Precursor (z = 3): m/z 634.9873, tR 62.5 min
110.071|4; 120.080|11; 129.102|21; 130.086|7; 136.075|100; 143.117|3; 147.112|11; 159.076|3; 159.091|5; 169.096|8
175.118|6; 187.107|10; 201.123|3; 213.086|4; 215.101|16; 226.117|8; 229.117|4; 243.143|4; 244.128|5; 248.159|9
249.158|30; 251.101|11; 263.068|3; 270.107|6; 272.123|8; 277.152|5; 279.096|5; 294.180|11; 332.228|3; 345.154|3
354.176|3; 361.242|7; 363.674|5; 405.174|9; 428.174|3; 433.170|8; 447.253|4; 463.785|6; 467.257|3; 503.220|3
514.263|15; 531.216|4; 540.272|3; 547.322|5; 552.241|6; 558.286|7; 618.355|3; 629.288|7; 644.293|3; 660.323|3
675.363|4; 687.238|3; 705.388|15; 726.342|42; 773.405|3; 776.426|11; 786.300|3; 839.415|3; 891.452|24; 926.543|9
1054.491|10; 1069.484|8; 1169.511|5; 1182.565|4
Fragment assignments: Imm-F = 120.080, y1-H2O = 129.102, y1-NH3 = 130.086, Imm-Y = 136.075, y1 = 147.112, int LD-CO = 201.123, int PN(deam) = 213.086, int LD = 229.117, int NK = 243.143, a2 = 249.158, int PN(deam)G = 270.107, b2 = 277.152, y2 = 294.180, y6^2+ = 363.674, int PN(deam)GY = 433.170, y4 = 514.263, y5 = 629.288, y6 = 726.342
Best candidate: YLDSNKIETIPN(deam)GYFK (prob. 90%)
Modified residues: deamidation on N12
Calculated mass: 1901.9411 Da
Precursor error: -0.5 ppm
Bond coverage: 6 of 15
Protein match: Prolargin (PRELP, P51888)
Observed mass: 1901.940 Da

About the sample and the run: Sample species: Homo sapiens. Recorded for this sample: clinical group: histologically normal; time: adult; material: ovary; extract: basic reversed-phase peptide fractionation; method: basic reversed-phase fractionation, LTQ Orbitrap Elite; fraction: 13. Fragmentation: HCD.